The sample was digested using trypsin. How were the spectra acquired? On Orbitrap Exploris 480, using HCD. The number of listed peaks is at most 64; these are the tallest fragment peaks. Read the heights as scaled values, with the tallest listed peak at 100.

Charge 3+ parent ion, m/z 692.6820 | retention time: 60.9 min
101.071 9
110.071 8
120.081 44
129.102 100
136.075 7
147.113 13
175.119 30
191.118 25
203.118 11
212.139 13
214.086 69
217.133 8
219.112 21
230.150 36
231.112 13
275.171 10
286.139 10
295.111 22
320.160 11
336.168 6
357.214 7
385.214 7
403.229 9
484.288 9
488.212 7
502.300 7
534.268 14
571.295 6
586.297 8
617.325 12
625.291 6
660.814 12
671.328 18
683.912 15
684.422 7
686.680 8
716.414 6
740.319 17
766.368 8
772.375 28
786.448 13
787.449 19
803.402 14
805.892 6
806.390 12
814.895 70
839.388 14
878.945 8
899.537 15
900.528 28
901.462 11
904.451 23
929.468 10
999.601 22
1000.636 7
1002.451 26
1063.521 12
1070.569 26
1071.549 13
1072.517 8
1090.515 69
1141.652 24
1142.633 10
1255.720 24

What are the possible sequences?
1. AFTKPFNEAGIQTHMLDR, 0.99

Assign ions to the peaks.
imm Q at 101.071 | imm H at 110.071 | imm F at 120.081 | y1 at 175.119 | a2 at 191.118 | b2 at 219.112 | b3 at 320.160 | y5++ at 336.168 | y3 at 403.229 | internal PFNE at 488.212 | y4 at 534.268 | y10++ at 571.295 | y15+++ at 586.297 | y5 at 671.328 | prec-H2O+++ at 686.680 | y13++ at 766.368 | y6 at 772.375 | y14-H2O++ at 805.892 | y14-H2O++ isotope at 806.390 | y14++ at 814.895 | y15++ at 878.945 | y16++ at 929.468 | b10 at 1063.521
Likely also present: FM[Oxidation]GETWDQVQK/2 at m/z 692.81, with y1 at 147.113 | y2 at 275.171 | b2 at 295.111 | y4 at 502.300 | y5 at 617.325 | y6 at 803.402 | y7 at 904.451 | y9 at 1090.515